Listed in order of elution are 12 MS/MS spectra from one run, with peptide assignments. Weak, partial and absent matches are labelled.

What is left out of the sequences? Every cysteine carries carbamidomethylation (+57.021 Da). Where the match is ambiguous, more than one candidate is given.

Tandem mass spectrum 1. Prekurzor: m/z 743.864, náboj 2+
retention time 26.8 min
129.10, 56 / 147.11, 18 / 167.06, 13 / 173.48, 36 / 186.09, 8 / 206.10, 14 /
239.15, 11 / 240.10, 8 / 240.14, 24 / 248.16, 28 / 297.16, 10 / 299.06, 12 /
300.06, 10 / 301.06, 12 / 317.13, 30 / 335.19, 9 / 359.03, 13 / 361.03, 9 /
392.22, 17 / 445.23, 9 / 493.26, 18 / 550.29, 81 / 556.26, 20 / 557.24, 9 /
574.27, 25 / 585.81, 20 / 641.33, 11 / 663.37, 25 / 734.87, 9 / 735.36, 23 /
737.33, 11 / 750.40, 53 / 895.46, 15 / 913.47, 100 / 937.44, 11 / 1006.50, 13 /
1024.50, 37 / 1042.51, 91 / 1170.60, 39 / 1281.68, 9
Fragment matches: y1-H2O (129.10), y1 (147.11), int. GQ (186.09), y2 (248.16), b3 (317.13), y3 (335.19), y4 (392.22), b4 (445.23), y5 (493.26), y6 (550.29), b5-H2O (556.26), b5-NH3 (557.24), b5 (574.27), y11 2+ (585.81), y12-NH3 2+ (641.33), y7 (663.37), precursor-H2O 2+ (734.87), precursor-NH3 2+ (735.36), b6 (737.33), y8 (750.40), y9-H2O (895.46), y9 (913.47), y10-H2O (1024.50), y10 (1042.51), y11 (1170.60)
Suggested sequence: MGQKEYSIGTGSTK - 0.99

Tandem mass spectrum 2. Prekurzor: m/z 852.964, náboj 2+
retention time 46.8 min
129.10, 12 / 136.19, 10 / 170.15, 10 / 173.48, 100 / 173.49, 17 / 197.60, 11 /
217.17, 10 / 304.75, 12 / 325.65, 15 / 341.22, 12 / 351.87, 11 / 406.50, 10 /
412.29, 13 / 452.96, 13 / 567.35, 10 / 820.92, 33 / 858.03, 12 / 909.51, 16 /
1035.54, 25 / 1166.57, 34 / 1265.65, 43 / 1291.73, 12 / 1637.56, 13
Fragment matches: y1-H2O (129.10), b4 (341.22), y10 (1035.54), y11 (1166.57), y12 (1265.65)
Suggested sequence: VLAGVVMTTGTDVKDAK - 0.90

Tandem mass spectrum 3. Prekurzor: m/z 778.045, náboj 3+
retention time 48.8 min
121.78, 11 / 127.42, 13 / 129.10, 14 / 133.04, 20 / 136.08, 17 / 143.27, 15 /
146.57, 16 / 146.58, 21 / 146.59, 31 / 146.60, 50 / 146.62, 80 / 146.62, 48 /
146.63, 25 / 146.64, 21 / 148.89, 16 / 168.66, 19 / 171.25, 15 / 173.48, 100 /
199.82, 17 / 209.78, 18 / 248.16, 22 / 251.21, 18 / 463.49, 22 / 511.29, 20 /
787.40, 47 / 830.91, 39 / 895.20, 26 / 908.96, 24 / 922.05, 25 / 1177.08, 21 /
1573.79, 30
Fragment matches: y1-H2O (129.10), Imm-C(cam) (133.04), y2 (248.16), y14 2+ (787.40), y15 2+ (830.91), y17 2+ (908.96), y14 (1573.79)
Suggested sequence: LGCNAGVSPSFQQHCVASLATK - 0.60; alternatively none of these - 0.40

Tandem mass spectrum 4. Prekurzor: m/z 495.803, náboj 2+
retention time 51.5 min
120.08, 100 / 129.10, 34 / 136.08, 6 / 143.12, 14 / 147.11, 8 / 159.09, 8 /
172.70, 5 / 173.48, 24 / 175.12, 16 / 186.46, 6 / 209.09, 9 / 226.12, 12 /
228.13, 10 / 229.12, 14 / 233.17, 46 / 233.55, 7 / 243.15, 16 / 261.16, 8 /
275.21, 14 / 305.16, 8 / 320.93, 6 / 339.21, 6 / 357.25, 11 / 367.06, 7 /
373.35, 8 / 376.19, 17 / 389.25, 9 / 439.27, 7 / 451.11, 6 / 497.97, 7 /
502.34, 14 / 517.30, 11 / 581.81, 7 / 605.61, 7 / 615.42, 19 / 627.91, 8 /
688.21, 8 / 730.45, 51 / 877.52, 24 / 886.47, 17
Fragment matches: Imm-F (120.08), y1-H2O (129.10), y1 (147.11), int. LN (228.13), int. DL (229.12), a2 (233.17), int. NK (243.15), b2 (261.16), y2 (275.21), b3 (376.19), y3 (389.25), y7 2+ (439.27), y4 (502.34), y5 (615.42), y6 (730.45), y7 (877.52)
Suggested sequence: LFDLLNKK - 0.99

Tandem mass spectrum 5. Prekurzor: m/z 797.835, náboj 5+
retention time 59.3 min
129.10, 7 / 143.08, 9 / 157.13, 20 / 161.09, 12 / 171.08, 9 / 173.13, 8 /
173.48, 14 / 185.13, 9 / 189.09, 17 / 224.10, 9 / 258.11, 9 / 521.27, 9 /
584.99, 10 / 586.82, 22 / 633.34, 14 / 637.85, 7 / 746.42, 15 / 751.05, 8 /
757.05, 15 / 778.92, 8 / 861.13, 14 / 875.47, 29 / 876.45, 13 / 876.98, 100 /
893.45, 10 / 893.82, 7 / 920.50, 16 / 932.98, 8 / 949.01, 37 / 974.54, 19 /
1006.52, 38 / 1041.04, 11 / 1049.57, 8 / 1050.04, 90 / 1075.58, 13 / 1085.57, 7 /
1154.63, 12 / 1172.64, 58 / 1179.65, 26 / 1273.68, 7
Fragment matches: y1-H2O (129.10), a2 (157.13), b2 (185.13), y11 2+ (586.82), y6 (633.34), y7 (746.42), y8 (875.47), y9 (974.54), y10 (1075.58), y11-H2O (1154.63), y11 (1172.64), b22 2+ (1179.65), y12 (1273.68)
Suggested sequence: ALTESTLPKPVQKPPKSNVNNNPGSITPTVELNGLAMK - 0.60; alternatively none of these - 0.40

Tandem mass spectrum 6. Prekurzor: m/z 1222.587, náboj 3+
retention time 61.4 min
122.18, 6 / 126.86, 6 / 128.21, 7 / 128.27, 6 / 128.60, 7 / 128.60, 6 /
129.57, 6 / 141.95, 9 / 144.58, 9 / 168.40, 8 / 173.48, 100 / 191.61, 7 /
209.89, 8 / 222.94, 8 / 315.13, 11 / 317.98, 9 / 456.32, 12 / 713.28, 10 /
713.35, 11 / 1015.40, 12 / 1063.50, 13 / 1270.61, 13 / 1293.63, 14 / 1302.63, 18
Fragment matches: b3 (315.13), y4 (456.32), b9 (1063.50), y24-NH3 2+ (1293.63)
Suggested sequence: NAEFLTCNIPTSNASNNM[Oxidation]VTTEKVENGQEPVIK - 0.60; alternatively none of these - 0.40

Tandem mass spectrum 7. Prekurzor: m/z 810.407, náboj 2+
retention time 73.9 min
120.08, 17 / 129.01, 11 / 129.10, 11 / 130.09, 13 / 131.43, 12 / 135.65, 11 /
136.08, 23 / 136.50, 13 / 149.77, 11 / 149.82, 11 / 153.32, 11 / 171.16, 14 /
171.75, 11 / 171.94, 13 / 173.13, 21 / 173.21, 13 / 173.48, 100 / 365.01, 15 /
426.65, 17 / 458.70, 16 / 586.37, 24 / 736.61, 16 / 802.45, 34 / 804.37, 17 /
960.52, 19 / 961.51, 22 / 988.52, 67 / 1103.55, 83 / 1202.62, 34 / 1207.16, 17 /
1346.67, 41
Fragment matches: y5 (586.37), y7 (802.45), y8 (988.52), y9 (1103.55), y10 (1202.62), y12 (1346.67)
Suggested sequence: TTAGSVDWTDQLGLR - 0.90

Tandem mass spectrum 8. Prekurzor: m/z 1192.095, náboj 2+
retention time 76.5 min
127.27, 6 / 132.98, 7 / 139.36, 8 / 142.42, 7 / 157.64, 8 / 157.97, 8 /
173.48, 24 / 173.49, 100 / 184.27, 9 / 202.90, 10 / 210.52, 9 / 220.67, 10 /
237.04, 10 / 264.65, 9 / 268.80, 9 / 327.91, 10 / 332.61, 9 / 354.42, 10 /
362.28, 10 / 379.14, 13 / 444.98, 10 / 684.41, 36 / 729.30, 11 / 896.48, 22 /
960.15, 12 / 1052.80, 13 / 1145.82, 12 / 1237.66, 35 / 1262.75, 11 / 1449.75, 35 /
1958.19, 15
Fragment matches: int. CFA (379.14), y6 (684.41), y8 (896.48), y11 (1237.66), y13 (1449.75)
Suggested sequence: ANASICFAVPDPLMPDPSKQPK - 0.60; alternatively none of these - 0.40

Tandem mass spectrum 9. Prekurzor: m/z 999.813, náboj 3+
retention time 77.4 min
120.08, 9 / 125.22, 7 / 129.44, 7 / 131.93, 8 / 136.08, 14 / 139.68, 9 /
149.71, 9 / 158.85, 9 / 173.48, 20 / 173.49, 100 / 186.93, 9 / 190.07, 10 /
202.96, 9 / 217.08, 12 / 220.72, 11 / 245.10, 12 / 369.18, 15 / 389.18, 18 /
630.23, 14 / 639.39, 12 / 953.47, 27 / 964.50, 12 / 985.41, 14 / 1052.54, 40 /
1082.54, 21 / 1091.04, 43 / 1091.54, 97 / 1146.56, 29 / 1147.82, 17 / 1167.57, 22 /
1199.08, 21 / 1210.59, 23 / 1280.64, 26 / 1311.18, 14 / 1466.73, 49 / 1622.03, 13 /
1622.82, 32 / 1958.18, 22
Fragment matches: Imm-F (120.08), b4-H2O (369.18), y8 (953.47), y9 (1052.54), y19-NH3 2+ (1082.54), y19 2+ (1091.04), y19 2+ iso1 (1091.54), y20-NH3 2+ (1146.56), y10 (1167.57), y11 (1280.64), y12 (1466.73), y14 (1622.82)
Suggested sequence: VASEQSSQPTCTVGVWIDVGSRFETEK - 0.90

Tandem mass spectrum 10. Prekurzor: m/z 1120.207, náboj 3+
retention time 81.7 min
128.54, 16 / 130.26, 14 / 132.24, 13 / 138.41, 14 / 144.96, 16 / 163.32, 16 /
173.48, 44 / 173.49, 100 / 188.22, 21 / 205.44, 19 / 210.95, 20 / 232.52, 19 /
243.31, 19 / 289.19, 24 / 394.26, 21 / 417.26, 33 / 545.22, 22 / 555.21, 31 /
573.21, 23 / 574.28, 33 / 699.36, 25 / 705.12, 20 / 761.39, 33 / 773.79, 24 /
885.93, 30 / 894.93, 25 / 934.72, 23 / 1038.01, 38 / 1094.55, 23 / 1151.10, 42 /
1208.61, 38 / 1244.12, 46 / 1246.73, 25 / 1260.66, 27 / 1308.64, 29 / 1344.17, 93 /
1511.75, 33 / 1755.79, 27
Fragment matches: y4 (417.26), a6 (545.22), b6-H2O (555.21), b6 (573.21), y14 2+ (699.36), y8 (761.39), y17-NH3 2+ (885.93), y20 2+ (1038.01), y21 2+ (1094.55), y22 2+ (1151.10), y23 2+ (1208.61), y24 2+ (1244.12), y13 (1260.66), y25 2+ (1308.64), y26 2+ (1344.17), y15 (1511.75)
Suggested sequence: GAVDDDVAEADIISTVEFNHSGELLATGDKGGR - 0.90

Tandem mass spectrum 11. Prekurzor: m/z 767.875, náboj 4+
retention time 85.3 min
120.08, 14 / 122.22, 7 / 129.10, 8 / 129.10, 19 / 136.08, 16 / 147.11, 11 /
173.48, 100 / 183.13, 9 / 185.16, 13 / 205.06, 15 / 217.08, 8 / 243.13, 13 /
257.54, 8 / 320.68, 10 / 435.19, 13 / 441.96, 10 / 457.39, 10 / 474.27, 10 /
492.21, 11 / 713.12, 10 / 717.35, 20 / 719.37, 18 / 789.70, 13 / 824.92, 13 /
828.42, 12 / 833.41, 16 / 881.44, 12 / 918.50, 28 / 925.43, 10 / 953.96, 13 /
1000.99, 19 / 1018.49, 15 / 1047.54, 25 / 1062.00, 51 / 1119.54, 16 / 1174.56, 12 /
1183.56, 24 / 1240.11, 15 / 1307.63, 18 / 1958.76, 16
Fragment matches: y1-H2O (129.10), y1 (147.11), b2 (205.06), b5 (492.21), y6 (719.37), y14 2+ (824.92), b8 (833.41), b16 2+ (881.44), y16 2+ (953.96), y17 2+ (1018.49), y9 (1047.54), y18 2+ (1062.00), y20-NH3 2+ (1174.56), y11 (1307.63)
Suggested sequence: M[Oxidation]GSSLVIEISEEEVNKMESQLQNDSKK - 0.90

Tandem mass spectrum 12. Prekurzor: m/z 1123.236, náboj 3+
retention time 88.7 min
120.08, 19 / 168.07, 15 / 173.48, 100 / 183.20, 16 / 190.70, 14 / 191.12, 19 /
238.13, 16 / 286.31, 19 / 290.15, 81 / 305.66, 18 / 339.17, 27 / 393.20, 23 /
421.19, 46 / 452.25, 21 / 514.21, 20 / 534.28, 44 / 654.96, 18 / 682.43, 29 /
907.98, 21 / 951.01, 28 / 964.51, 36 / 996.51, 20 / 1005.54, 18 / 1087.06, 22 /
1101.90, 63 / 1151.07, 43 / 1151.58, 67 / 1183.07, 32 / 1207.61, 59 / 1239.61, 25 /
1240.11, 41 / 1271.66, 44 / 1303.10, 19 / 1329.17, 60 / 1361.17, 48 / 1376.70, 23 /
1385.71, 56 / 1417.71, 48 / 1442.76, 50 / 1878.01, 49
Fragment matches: Imm-F (120.08), a2 (191.12), b3 (290.15), a4 (393.20), b4 (421.19), b5 (534.28), y6 (682.43), y19-CH4SO 2+ (964.51), y19 2+ (996.51), precursor-CH4SO 3+ (1101.90), y22-CH4SO 2+ (1151.07), y22-CH4SO 2+ iso1 (1151.58), y22 2+ (1183.07), y23-CH4SO 2+ (1207.61), y23 2+ (1239.61), y23 2+ iso1 (1240.11), y25-CH4SO 2+ (1329.17), y25 2+ (1361.17), b12 (1376.70), y26-CH4SO 2+ (1385.71), y26 2+ (1417.71)
Suggested sequence: AFAMIIDKLEEDISSSM[Oxidation]TNSTAASRPPVTLR - 0.90

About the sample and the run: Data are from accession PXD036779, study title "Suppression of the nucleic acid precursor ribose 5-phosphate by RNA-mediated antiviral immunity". The sample material stems from Homo sapiens. The study asks how the antiviral kinase PKR changes host glucose metabolism, and proposes that it phosphorylates and inhibits ribose 5-phosphate isomerase A (RPIA). In this proteomics part, split-Venus-tagged RPIA was co-expressed in PKR-suppressed HEK293 cells with either wild-type PKR or kinase-dead PKR (K296R). Complexes were captured by GFP-Trap to map phosphorylated residues. GFP-Trap capture from RIPA lysates; TCEP/CAA reduction-alkylation, trypsin digestion; nanoLC on Acclaim PepMap C18 (50 cm), 98 min gradient; Orbitrap Fusion Tribrid, DDA; Byonic search for phosphosites. The sample: strain: HEK293 (PKR suppressed); material: cells; time: 48 h after transfection; extract: GFP-Trap pull-down, tryptic digest. Digestion enzyme: trypsin. The instrument in this experiment was Orbitrap Fusion.